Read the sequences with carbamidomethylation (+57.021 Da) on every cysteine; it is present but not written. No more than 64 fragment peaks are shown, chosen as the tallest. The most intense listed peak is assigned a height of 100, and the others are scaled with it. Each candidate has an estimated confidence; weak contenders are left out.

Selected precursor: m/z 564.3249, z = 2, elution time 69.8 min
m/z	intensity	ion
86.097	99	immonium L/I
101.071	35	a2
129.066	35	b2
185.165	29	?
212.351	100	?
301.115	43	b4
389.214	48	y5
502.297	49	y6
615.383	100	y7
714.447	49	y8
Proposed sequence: GAGDLVILGAGGK
Conf.: very strong, 99%
Calculated mass: 1126.6346 Da | Precursor mass error: +0.6 ppm | Cleavages seen: 6 of 12 | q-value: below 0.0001 | Protein match: Epimerase (F6W70_15980, A0AAD3WZV4) | Precursor neutral mass: 1126.635 Da

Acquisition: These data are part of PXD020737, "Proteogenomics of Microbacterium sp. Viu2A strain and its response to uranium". Sampled organism(s): Microbacterium sp. Peptides were produced with trypsin as the protease. The mass spectrometer used for acquisition was Q Exactive HF.